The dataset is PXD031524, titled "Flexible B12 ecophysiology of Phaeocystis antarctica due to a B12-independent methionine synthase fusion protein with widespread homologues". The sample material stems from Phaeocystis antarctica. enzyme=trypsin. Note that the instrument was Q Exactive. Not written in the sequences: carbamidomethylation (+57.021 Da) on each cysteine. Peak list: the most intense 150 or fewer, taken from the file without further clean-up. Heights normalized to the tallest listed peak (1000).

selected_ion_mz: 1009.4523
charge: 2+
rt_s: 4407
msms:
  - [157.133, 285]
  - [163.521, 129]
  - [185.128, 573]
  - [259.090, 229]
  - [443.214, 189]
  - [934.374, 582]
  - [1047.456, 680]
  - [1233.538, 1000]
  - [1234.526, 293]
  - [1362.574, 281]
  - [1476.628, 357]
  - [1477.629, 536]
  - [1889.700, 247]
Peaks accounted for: 1233.538 is y10, 1047.456 is y9, 934.374 is y8, 185.128 is b2, 1477.629 is y12 isotope, 1476.628 is y12, 157.133 is a2, 1362.574 is y11, 259.090 is int(EE), 443.214 is b4
Proposed peptide: ALEEVNEWLDDNQDAEK (0.90)
Theoretical neutral mass: 2016.8912 Da
Backbone bonds with an ion: 7 of 16
Protein's organism: Phaeocystis antarctica
Observed mass: 2016.890 Da
Residues the ladder does not order: A1-L2, D10-K17